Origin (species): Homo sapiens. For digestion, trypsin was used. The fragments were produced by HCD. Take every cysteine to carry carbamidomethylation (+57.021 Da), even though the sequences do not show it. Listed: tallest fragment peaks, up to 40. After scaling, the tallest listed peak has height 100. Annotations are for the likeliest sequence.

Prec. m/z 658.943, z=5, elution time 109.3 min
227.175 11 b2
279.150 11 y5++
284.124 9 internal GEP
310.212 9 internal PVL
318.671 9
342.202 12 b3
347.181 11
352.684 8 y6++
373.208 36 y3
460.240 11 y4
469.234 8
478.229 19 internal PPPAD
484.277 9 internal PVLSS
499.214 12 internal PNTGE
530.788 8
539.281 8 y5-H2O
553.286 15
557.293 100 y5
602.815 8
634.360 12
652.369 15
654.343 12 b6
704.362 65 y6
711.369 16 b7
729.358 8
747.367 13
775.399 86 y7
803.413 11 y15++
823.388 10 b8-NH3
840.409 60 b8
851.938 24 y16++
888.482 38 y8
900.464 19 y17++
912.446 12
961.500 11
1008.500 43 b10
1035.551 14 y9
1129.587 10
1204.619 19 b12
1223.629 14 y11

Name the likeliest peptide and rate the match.
* ILDPNTGEPAPVLSSPPPADVSTFLAFPSPEK (very high, 99%)